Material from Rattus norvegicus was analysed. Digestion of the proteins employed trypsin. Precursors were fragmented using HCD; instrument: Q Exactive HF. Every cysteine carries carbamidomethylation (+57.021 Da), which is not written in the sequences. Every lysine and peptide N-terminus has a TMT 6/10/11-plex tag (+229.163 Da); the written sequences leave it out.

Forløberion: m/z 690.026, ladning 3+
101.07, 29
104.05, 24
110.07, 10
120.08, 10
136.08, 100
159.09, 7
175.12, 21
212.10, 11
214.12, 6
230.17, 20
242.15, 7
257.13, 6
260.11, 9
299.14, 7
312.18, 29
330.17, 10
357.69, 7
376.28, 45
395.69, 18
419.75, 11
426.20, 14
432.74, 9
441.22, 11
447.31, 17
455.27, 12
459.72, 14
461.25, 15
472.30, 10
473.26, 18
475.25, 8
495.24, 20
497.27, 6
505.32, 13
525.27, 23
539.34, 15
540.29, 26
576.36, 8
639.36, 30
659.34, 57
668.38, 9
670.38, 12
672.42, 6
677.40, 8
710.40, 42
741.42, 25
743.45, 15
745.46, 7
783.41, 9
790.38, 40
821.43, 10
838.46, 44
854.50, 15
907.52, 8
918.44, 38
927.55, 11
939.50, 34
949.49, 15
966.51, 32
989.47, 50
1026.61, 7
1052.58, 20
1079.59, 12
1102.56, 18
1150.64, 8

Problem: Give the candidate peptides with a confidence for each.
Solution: NEWMQALQQAVVEHR, probability 99%

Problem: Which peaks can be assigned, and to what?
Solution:
- 175.12: y1
- 312.18: y2
- 441.22: y3
- 540.29: y4
- 639.36: y5
- 710.40: y6
- 838.46: y7
- 966.51: y8
- 1079.59: y9
- 1150.64: y10
- 473.26: b2
- 659.34: b3
- 790.38: b4
- 918.44: b5
- 989.47: b6
- 1102.56: b7
- 821.43: y7-NH3
- 949.49: y8-NH3
- 475.25: y8-NH3^2
- 242.15: internal LQ
- 257.13: internal QQ
- 260.11: internal MQ
- 101.07: imm. Q
- 104.05: imm. M
- 110.07: imm. H
- 159.09: imm. W
- 230.17: cleaved tag
Another precursor seems to contribute: DLLTAYYDVDYEK (3+), giving y1 376.28, y2 505.32, y3 668.38, b4 672.42, b5 743.45, y4 783.41